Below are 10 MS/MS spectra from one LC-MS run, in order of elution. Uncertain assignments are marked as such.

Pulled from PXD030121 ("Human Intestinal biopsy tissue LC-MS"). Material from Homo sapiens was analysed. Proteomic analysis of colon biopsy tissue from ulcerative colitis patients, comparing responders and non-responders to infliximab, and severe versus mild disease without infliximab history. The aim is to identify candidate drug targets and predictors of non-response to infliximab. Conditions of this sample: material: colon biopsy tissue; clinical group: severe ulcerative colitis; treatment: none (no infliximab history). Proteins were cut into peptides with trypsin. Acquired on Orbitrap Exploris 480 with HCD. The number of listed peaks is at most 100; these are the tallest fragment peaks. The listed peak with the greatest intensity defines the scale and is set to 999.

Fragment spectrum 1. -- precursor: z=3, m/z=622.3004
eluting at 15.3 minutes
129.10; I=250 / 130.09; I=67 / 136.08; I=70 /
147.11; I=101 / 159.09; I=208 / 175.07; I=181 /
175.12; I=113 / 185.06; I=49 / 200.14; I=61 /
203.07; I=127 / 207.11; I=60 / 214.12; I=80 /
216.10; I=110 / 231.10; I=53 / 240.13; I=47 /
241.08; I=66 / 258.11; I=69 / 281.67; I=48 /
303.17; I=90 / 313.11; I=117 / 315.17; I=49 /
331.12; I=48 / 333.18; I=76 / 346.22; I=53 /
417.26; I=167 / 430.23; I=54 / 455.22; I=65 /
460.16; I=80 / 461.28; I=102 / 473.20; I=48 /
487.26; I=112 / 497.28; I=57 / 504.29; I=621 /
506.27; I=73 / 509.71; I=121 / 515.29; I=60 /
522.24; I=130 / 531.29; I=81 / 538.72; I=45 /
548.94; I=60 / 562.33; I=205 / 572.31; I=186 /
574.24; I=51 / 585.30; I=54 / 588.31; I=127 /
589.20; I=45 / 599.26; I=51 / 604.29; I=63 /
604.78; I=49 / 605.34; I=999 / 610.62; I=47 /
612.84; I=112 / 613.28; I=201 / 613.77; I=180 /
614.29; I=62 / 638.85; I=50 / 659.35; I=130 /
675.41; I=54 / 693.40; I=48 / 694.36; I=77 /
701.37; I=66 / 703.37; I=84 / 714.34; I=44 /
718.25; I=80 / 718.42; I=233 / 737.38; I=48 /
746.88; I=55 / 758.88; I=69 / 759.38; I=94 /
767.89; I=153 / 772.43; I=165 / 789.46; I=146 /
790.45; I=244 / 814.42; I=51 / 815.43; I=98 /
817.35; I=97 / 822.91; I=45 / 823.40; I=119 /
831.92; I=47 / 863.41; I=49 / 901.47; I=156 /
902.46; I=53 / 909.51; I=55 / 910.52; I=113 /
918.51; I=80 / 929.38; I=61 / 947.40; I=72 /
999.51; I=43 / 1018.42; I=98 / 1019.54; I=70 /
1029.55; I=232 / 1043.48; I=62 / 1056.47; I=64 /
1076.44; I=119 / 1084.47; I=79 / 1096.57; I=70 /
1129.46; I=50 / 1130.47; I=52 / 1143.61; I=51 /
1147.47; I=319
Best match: DSQEEEKTEALTSAK[Carbamyl]R, probability 90%
PTMs: carbamylation on K15
Precursor error: -0.9 ppm
Peak annotations:
175.07  a2
175.12  y1
185.06  b2-18
203.07  b2
216.10  internal SQ
231.10  internal TE
258.11  internal QE
303.17  y5^2
313.11  b3-18
331.12  b3
346.22  y2
417.26  y3
430.23  internal KTEA
460.16  b4
487.26  y4-17
504.29  y4
538.72  b9^2
574.24  b10^2
588.31  y5-17
589.20  b5
605.34  y5
638.85  y11^2
694.36  y12-18^2
703.37  y12^2
718.25  b6
718.42  y6
758.88  y13-18^2
759.38  y13-17^2
767.89  y13^2
772.43  y7-17
789.46  y7
822.91  y14-18^2
823.40  y14-17^2
831.92  y14^2
901.47  y8-17
929.38  b8-18
947.40  b8
1019.54  y9
1076.44  b9
1129.46  b10-18
1130.47  b10-18+i
1147.47  b10

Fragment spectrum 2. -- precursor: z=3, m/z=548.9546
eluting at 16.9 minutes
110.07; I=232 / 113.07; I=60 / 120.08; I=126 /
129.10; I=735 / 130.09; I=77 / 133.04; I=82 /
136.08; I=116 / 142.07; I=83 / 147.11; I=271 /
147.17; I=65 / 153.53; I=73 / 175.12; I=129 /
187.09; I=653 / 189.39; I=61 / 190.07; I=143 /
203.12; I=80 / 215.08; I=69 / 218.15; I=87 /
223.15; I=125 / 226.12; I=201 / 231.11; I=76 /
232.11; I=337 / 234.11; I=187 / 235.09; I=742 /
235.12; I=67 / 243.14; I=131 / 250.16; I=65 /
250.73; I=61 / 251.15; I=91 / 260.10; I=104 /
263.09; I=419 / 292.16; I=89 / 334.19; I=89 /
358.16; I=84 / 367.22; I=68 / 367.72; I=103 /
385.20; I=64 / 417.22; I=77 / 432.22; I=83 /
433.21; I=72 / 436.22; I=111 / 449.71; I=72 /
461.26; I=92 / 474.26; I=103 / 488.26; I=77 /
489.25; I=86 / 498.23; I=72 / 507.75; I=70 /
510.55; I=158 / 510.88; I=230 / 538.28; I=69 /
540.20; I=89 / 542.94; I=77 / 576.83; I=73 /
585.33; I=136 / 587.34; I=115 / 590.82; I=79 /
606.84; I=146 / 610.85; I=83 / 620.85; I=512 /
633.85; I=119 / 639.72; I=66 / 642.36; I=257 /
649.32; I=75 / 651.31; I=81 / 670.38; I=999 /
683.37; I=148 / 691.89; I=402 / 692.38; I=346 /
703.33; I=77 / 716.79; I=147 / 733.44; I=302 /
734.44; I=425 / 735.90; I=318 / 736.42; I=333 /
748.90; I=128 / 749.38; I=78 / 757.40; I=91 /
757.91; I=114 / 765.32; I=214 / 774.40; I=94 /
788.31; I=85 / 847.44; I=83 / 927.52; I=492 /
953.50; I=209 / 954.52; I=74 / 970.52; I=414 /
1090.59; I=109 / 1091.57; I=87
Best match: MMVANKPDK[Carbamyl]IQQAK, probability 50%; or MMVANK[Carbamyl]PDKIQQAK, probability 35%; or something else, probability 15%
From protein: Sorting nexin-2 (SNX2, O60749)
Peak annotations (best match):
129.10  y1-18
130.09  y1-17
147.11  y1
218.15  y2
235.09  a2
263.09  b2
474.26  y4
542.94  p-18^3
587.34  y5
606.84  y10^2
633.85  y11-17^2
642.36  y11^2
683.37  y12-17^2
691.89  y12^2
748.90  y13-17^2
757.40  y13^2
757.91  y13^2+i
953.50  y8-17
970.52  y8

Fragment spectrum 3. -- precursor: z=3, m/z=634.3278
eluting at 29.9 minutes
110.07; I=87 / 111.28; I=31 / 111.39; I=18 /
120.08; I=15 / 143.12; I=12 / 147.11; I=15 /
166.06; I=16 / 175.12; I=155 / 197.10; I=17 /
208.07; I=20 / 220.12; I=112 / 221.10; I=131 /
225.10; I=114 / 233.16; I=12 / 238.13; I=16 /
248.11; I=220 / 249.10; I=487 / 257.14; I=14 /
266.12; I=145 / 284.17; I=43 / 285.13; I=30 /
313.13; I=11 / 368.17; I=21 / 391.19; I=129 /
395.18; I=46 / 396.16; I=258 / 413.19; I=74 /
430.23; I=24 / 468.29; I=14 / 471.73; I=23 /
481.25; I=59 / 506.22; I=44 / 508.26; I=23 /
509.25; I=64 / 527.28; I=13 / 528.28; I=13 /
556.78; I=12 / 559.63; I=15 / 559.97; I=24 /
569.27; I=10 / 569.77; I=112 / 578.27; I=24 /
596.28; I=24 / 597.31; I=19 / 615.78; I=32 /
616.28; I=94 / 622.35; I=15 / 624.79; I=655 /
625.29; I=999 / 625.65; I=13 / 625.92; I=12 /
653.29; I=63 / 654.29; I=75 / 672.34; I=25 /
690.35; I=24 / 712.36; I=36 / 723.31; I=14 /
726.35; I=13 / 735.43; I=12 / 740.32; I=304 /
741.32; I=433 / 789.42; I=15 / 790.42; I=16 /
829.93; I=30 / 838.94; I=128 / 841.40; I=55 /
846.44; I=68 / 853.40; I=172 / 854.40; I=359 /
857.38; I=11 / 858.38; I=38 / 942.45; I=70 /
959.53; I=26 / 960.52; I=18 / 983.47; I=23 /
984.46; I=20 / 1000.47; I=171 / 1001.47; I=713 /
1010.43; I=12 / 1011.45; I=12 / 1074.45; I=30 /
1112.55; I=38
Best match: SHPPIGTVGLTEDEAIHK, probability 90%
PTMs: none
Precursor error: -3.9 ppm
From protein: Glutathione reductase, mitochondrial (GSR, P00390)
Cleavage: one end was not made by the enzyme
Peak annotations:
110.07  immonium H
147.11  y1
197.10  a2
225.10  b2
284.17  y2
468.29  y4
471.73  y8^2
527.28  y15^3
556.78  y10^2
559.63  y16^3
559.97  y16^3+i
597.31  y11-18^2
672.34  b7-18
690.35  b7
712.36  y6
789.42  b8
790.42  y15^2
829.93  y16-18^2
838.94  y16^2
841.40  y7
846.44  b9
942.45  y8
959.53  b10
1112.55  y10

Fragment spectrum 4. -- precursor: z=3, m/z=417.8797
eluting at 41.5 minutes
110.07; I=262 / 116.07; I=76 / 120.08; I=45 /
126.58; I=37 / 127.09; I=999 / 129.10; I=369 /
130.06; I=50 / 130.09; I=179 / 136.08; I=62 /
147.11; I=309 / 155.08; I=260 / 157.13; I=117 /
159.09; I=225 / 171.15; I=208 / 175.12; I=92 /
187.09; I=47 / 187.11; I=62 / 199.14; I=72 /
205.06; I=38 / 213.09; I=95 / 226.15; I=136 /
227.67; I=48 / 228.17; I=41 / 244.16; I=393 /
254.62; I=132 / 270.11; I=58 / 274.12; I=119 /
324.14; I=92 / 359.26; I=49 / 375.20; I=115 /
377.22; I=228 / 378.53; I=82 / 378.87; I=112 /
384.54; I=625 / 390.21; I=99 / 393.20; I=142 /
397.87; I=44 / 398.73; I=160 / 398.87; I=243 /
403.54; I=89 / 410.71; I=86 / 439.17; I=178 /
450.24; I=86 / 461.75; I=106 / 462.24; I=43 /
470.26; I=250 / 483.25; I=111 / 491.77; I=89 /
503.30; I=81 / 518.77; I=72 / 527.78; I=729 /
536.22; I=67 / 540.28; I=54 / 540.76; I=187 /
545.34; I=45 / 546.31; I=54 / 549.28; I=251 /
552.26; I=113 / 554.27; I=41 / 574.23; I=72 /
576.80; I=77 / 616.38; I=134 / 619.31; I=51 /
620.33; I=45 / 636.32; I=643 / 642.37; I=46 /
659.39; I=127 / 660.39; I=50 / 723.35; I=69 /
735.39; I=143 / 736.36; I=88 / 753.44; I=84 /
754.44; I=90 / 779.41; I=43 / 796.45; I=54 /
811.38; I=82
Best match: GPDWHLK[Carbamyl]MPK, probability 70%; or something else, probability 30%
Peak annotations:
110.07  immonium H
127.09  a2
129.10  y1-18
130.09  y1-17
147.11  y1
155.08  b2
159.09  immonium W
226.15  y2-18
244.16  y2
270.11  b3
375.20  y3
390.21  y6-17^2
398.73  y6^2
398.87  y9^3
439.17  internal DWH
483.25  y7-17^2
491.77  y7^2
536.22  internal PDWH
540.76  y8-17^2
549.28  y8^2
552.26  internal DWHL
659.39  y5
779.41  y6-17
796.45  y6

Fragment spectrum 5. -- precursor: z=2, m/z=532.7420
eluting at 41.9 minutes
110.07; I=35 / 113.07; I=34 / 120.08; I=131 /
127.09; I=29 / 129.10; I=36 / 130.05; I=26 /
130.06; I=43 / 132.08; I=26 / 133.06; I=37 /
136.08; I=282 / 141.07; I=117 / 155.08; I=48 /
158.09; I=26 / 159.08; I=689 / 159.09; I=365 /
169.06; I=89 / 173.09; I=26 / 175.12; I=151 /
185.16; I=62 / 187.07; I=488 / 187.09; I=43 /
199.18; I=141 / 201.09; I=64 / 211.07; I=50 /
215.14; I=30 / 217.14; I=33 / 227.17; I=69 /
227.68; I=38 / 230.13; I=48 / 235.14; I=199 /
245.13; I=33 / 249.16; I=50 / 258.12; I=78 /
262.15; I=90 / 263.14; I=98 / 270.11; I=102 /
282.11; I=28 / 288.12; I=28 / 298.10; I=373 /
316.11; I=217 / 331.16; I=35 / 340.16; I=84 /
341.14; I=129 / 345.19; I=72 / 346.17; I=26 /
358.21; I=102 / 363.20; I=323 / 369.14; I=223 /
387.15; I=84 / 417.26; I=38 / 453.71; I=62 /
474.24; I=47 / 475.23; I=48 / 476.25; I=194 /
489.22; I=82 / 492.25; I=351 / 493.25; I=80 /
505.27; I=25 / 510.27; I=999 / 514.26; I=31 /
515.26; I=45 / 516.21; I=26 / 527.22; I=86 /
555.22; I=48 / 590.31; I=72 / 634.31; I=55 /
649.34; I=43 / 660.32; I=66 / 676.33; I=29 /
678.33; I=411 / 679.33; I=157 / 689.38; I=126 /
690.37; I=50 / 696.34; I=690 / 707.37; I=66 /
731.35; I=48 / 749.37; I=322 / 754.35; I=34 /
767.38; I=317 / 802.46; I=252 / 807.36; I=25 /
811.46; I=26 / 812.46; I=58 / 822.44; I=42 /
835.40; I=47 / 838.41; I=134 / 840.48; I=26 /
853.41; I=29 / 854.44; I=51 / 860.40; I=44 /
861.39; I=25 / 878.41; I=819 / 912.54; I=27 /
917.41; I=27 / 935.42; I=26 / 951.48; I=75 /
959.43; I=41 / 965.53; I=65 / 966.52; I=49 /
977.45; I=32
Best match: DAE[Dehydrated]AWFTSR, probability 45%; or DAEAWFT[Dehydrated]SR, probability 25%; or something else, probability 30%
Peak annotations (best match):
120.08  immonium F
158.09  y1-17
159.08  a2
159.09  immonium W
169.06  b2-18
175.12  y1
187.07  b2
230.13  internal AW-28
258.12  internal AW
262.15  y2
270.11  a3
298.10  b3
340.16  y5-17^2
341.14  a4
345.19  y3-18
346.17  y3-17
363.20  y3
369.14  b4
475.23  y8^2
492.25  y4-18
510.27  y4
527.22  a5
555.22  b5
678.33  y5-18
696.34  y5
749.37  y6-18
767.38  y6
860.40  y7-18
861.39  y7-17
878.41  y7

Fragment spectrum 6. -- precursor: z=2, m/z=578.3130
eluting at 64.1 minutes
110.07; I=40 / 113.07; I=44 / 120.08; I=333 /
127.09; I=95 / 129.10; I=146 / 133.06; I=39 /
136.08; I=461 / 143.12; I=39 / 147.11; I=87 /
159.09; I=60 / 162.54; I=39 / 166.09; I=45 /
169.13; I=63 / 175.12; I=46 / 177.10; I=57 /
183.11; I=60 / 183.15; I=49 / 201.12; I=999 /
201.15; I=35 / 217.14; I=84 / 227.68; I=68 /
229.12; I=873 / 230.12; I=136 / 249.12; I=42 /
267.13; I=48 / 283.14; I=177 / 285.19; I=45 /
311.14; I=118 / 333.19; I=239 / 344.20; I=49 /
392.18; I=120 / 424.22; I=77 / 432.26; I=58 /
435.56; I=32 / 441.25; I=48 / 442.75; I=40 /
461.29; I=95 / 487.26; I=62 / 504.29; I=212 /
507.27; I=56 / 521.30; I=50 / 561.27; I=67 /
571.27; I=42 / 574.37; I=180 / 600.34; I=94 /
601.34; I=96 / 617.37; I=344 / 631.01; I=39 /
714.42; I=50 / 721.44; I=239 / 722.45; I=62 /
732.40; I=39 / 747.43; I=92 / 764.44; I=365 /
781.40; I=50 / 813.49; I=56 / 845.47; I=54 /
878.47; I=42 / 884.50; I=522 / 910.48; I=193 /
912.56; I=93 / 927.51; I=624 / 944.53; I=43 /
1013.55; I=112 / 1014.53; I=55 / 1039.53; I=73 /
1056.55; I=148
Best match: VEYFLK[Carbamyl]WK, probability 90%
PTMs: carbamylation on K6
Precursor error: -0.9 ppm
From protein: Chromobox protein homolog 3 (CBX3, Q13185)
Peak annotations:
120.08  immonium F
129.10  y1-18
136.08  immonium Y
147.11  y1
159.09  immonium W
201.12  a2
229.12  b2
283.14  internal YF-28
285.19  internal LK[Carbamyl]
311.14  internal YF
333.19  y2
392.18  b3
424.22  internal YFL
432.26  internal FLK[Carbamyl]
487.26  y3-17
504.29  y3
600.34  y4-17
617.37  y4
764.44  y5
910.48  y6-17
927.51  y6
1039.53  y7-17
1056.55  y7

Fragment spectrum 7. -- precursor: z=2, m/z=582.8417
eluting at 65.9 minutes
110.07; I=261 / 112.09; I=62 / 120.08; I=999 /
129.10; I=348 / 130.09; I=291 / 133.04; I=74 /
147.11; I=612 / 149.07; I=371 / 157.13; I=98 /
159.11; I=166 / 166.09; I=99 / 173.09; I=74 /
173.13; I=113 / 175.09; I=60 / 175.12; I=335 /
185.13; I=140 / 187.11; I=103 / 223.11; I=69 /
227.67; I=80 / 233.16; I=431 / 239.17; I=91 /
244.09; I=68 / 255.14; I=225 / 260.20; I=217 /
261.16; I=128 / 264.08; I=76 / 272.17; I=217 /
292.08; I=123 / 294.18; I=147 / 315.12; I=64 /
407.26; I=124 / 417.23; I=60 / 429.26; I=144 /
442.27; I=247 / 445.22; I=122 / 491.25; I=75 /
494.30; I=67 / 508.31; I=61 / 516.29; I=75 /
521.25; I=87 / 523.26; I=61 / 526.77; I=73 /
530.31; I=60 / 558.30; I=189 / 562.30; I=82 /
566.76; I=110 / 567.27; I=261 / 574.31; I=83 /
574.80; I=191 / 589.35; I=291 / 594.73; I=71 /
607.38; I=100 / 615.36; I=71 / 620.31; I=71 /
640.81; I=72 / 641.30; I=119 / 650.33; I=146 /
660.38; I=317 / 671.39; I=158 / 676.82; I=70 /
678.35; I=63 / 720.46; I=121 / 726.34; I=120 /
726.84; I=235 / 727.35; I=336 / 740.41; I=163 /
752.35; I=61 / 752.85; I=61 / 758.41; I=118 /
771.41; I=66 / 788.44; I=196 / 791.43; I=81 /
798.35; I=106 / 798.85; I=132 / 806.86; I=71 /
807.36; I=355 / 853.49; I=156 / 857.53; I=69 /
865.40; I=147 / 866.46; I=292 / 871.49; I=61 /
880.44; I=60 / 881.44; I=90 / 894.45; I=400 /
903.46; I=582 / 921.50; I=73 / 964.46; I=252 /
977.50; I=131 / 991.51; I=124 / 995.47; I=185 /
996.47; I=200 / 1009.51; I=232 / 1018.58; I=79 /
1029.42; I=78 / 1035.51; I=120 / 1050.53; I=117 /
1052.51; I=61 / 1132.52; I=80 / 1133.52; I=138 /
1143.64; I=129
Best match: [Glu->pyro-Glu]-EPVHLLSLFK, probability 70%; or something else, probability 30%
Peak annotations:
110.07  immonium H
120.08  immonium F
129.10  y1-18
130.09  y1-17
147.11  y1
294.18  y2
407.26  y3
429.26  y7^2
445.22  b4
494.30  y4
558.30  b5
607.38  y5
671.39  b6
720.46  y6
740.41  b7-18
758.41  b7
853.49  b8-18
857.53  y7
871.49  b8
1018.58  b9

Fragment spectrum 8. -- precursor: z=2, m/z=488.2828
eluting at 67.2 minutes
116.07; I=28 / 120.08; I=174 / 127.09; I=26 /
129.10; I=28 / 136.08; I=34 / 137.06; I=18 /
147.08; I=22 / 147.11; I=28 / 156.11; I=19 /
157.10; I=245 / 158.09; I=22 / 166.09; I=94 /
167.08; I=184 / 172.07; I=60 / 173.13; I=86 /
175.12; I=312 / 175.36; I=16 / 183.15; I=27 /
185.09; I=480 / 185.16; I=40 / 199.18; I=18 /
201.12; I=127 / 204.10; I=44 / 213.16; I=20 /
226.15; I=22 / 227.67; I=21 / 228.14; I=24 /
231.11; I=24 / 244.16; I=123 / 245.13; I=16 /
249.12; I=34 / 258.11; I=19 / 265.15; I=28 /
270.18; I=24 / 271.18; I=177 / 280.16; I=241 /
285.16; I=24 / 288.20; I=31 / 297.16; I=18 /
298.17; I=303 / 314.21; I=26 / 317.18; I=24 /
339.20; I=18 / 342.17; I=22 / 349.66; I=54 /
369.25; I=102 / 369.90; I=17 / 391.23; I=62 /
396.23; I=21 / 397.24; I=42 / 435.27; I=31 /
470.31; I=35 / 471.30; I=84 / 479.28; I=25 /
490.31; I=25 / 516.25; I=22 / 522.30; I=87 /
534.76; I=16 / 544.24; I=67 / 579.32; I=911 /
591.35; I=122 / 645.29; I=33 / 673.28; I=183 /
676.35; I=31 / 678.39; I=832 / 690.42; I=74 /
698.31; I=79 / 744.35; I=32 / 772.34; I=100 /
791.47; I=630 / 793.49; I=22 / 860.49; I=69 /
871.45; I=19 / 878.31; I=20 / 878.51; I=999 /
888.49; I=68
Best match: PSLVGSFIR, probability 99%
PTMs: none
Precursor error: -4.0 ppm
From protein: Glutathione S-transferase omega-1 (GSTO1, P78417)
Cleavage: one end was not made by the enzyme
Peak annotations:
120.08  immonium F
157.10  a2
158.09  y1-17
167.08  b2-18
173.13  internal SL-28
175.12  y1
185.09  b2
185.16  internal LV-28
201.12  internal SL
213.16  internal LV
270.18  a3
271.18  y2-17
280.16  b3-18
288.20  y2
298.17  b3
369.25  a4
397.24  b4
435.27  y3
479.28  p-18^2
522.30  y4
579.32  y5
678.39  y6
791.47  y7
860.49  y8-18
878.51  y8

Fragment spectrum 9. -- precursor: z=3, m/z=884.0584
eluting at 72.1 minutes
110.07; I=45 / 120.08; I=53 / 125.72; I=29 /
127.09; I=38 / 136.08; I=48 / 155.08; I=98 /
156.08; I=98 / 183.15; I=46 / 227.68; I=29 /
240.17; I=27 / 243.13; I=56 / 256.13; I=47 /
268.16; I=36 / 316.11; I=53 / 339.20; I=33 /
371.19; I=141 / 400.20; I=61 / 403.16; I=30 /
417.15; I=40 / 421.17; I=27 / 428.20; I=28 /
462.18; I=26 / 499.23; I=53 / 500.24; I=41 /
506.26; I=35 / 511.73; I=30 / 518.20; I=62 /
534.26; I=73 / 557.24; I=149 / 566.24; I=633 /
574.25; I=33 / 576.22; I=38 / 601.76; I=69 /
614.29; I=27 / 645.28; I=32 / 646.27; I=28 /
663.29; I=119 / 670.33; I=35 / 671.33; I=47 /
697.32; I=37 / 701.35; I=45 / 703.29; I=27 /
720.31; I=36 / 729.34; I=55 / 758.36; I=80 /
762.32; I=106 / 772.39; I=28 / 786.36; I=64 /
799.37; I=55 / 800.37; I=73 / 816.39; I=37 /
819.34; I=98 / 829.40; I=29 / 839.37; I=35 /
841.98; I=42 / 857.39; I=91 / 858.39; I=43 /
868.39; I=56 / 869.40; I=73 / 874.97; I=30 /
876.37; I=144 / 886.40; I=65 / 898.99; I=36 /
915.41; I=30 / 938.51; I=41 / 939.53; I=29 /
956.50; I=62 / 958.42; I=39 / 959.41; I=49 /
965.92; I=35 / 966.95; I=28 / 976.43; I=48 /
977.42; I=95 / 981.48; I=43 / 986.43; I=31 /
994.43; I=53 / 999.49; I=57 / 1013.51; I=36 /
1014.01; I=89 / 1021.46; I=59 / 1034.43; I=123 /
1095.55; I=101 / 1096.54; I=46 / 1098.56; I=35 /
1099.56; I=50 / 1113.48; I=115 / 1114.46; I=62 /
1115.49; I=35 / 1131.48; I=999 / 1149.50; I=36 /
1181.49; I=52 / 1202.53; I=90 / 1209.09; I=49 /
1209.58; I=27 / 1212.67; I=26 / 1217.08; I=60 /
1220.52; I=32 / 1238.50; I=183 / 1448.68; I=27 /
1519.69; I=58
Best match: LEQYEGPGFC[Carbamidomethyl]GPLAPGTGGPFTTC[Carbamidomethyl]H, probability 99%
PTMs: carbamidomethylation on C10 and carbamidomethylation on C24
Precursor error: -3.6 ppm
From protein: IgGFc-binding protein (FCGBP, Q9Y6R7)
Cleavage: one end was not made by the enzyme
Peak annotations:
110.07  immonium H
120.08  immonium F
127.09  internal GP-28
136.08  immonium Y
155.08  internal GP
156.08  y1
243.13  b2
256.13  internal PGT
268.16  internal GPL
316.11  y2
339.20  internal GPLA
371.19  b3
403.16  internal EQY-18
417.15  y3
421.17  internal EQY
428.20  internal C[Carbamidomethyl]GPL
462.18  internal PGFC[Carbamidomethyl]
506.26  a4
518.20  y4
534.26  b4
557.24  y11-18^2
566.24  y11^2
601.76  y12^2
645.28  b5-18
646.27  b5-17
663.29  b5
703.29  b6-17
720.31  b6
762.32  y6
799.37  b7-18
819.34  y7
876.37  y8
959.41  y9-18
965.92  y19^2
977.42  y9
994.43  y20^2
1021.46  b9
1034.43  y10
1113.48  y11-18
1131.48  y11
1181.49  b10
1202.53  y12
1220.52  b11-18
1238.50  b11
1519.69  b14

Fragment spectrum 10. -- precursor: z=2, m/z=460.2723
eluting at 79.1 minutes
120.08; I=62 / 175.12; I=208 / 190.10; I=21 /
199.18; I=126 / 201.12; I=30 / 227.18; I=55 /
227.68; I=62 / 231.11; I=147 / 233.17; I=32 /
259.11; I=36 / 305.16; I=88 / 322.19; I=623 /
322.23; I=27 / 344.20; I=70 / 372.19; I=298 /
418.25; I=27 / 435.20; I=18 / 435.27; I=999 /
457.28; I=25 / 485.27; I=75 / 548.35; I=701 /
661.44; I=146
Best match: [Glu->pyro-Glu]-EFLLIFR, probability 75%; or something else, probability 25%
Peak annotations:
120.08  immonium F
175.12  y1
199.18  internal LL-28
227.18  internal LL
231.11  a2
259.11  b2
305.16  y2-17
322.19  y2
344.20  a3
372.19  b3
418.25  y3-17
435.27  y3
457.28  a4
485.27  b4
548.35  y4
661.44  y5